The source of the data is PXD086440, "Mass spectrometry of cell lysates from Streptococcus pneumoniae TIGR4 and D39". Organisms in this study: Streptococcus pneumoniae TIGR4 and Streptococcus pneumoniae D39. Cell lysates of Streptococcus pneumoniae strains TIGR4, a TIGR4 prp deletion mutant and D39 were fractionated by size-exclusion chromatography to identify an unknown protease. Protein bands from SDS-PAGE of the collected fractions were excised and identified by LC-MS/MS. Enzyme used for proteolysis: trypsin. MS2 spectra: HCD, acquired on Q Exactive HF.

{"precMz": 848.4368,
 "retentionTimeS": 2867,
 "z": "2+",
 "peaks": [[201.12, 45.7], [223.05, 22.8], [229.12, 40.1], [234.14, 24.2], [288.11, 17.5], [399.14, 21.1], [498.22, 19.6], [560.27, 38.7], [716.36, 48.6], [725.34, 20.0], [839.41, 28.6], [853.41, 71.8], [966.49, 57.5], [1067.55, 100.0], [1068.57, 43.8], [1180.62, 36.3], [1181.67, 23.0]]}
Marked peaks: [(234.14, "y(2)"), (560.27, "y(5)"), (716.36, "y(6)"), (853.41, "y(7)"), (966.49, "y(8)"), (1067.55, "y(9)"), (1180.62, "y(10)"), (229.12, "b(2)"), (498.22, "b(5)-H2O"), (201.12, "a(2)"), (839.41, "parent-H2O²⁺"), (288.11, "int EGT")]
Top hit: VEGTEITLHRPNDSK
Match confidence: very high, 99%
Modifications: none | Chemical formula: C71H118N22O26 | Monoisotopic mass: 1694.8588 Da | Precursor error: +0.2 ppm | Explained intensity: 80% | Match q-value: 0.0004 | Protein: Large ribosomal subunit protein uL6 (rplF, Q97SU7) | Residues: 45-59 | Neutral mass: 1694.859 Da